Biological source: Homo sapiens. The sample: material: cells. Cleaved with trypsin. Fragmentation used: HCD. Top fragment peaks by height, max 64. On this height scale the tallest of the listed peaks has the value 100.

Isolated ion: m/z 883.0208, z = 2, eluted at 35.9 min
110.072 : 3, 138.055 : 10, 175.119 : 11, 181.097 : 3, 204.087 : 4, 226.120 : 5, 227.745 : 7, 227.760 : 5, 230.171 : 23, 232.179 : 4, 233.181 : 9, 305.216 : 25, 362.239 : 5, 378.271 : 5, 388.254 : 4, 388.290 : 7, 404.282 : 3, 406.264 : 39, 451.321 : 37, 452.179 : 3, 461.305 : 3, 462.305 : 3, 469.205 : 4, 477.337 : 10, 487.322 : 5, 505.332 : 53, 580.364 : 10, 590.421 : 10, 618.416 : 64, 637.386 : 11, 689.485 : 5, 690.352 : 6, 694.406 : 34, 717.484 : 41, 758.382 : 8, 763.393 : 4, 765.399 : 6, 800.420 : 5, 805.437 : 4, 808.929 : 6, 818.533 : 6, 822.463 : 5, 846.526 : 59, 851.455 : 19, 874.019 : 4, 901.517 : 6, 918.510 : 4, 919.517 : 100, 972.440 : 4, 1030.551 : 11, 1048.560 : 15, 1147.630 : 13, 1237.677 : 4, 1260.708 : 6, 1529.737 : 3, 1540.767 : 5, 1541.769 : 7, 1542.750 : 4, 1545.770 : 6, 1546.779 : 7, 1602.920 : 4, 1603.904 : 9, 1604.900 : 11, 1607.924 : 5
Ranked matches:
#1 (tmtpro)-TVIVEPQGGEK(tmtpro)	99%
Precursor mass error: -0.5 ppm
Explained intensity: 71%
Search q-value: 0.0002
Organism: Homo sapiens
Precursor neutral mass: 1764.027 Da
Fragment matches:
ion	m/z
y1	451.32
y2	580.36
y3	637.39
y4	694.41
y5	822.46
y6	919.52
y7	1048.56
y8	1147.63
y9	1260.71
b1	406.26
b2	505.33
b3	618.42
b4	717.48
b5	846.53
y5-NH3	805.44
y7-H2O	1030.55
b2-H2O	487.32
a1	378.27
a2	477.34
a3	590.42
a4	689.49
a5	818.53
precursor-H2O(2+)	874.02
PQ internal	226.12
PQGGE internal	469.21
tag ion	305.22